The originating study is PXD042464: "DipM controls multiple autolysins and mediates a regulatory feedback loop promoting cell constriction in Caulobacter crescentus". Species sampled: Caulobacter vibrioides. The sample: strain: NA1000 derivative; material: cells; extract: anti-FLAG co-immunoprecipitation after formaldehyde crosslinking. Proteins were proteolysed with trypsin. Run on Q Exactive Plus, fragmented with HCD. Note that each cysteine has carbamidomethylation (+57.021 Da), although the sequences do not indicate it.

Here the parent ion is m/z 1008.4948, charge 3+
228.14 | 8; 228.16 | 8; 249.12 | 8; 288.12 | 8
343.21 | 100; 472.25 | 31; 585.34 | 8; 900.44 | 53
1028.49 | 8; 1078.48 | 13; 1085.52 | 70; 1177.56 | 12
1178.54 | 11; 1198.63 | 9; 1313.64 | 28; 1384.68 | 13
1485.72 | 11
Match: WLQTEYGAEVITFTADLGQGEEIEPAR (very likely)
Modified residues: none; Bond coverage: 11 of 26; From protein: Argininosuccinate synthase (argG, B8GXL9); Organism: Caulobacter vibrioides; Precursor neutral mass: 3022.463 Da; Order not fixed by the main ion series: W1-E9, I11-F13, D16-L17, G20-E22, P25-R27
Peak annotations:
  343.21 y3
  1085.52 y10
  900.44 y8
  472.25 y4
  1313.64 y12
  1384.68 y13
  1078.48 b9
  1177.56 b10
  1485.72 y14
  288.12 int(TAD)
  1028.49 y9
  585.34 y5
  249.12 int(TF)